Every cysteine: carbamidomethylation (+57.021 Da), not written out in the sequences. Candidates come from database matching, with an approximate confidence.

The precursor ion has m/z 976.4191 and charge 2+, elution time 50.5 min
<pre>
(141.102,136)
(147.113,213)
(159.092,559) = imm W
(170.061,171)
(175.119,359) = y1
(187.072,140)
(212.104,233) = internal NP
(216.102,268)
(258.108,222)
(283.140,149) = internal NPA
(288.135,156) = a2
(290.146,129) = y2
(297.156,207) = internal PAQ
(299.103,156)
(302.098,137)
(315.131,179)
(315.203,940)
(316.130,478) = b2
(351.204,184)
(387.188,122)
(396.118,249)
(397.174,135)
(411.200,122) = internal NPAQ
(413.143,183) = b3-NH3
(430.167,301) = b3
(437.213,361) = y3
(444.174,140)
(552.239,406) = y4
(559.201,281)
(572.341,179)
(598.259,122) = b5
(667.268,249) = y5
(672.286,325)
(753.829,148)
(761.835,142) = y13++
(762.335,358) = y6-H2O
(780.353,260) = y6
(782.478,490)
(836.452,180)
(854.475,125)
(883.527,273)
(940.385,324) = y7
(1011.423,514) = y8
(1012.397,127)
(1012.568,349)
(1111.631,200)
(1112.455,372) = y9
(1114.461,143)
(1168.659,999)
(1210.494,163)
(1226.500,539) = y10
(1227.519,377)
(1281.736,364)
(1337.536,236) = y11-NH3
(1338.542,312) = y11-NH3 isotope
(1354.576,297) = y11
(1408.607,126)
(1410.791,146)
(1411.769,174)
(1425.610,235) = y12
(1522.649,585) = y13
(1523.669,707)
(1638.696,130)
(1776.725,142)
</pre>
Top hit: WENPAQNTACLDDFDR
Match confidence: 0.99
Alternative assignments: none found
Modifications: only the fixed ones; Formula: C82H118N24O30S; Theoretical neutral mass: 1950.8166 Da; Precursor error: +3.6 ppm; Bonds covered: 14 of 15; Precursor neutral mass: 1950.824 Da
Another precursor seems to contribute: LDGEQEIGVETPIGTVPAK (2+, m/z 977.02): 147.113 [y1]; 315.203 [y3]; 572.341 [y6]; 672.286 [b6]; 782.478 [y8]; 883.527 [y9]; 1012.568 [y10]; 1111.631 [y11]; 1168.659 [y12]; 1281.736 [y13]; 1410.791 [y14]

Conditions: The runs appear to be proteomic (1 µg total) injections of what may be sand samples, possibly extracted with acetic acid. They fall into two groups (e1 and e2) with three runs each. Proteolytic enzyme: trypsin. Fragmentation was carried out by HCD.